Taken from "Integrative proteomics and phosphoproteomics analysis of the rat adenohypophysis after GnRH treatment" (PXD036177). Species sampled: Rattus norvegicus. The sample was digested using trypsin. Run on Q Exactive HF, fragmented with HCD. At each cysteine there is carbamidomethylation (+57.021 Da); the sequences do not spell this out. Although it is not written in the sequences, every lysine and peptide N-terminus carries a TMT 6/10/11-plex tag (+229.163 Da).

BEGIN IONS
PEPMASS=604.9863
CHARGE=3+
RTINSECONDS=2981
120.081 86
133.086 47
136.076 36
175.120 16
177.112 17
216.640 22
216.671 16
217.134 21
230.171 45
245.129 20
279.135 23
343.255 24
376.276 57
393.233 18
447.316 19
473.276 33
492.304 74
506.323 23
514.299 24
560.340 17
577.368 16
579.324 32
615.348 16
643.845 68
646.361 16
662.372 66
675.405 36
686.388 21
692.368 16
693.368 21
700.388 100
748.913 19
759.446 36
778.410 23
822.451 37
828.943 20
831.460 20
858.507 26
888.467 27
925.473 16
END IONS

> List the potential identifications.
  IFGDPEFYTPLER | 0.99

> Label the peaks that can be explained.
120.08 is immonium F, 136.08 is immonium Y, 175.12 is y1, 230.17 is cleaved tag, 343.26 is b1, 514.30 is y4, 615.35 is y5, 662.37 is b4, 778.41 is y6, 888.47 is b6, 925.47 is y7

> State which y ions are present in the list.
y1, y4, y5, y6 and y7.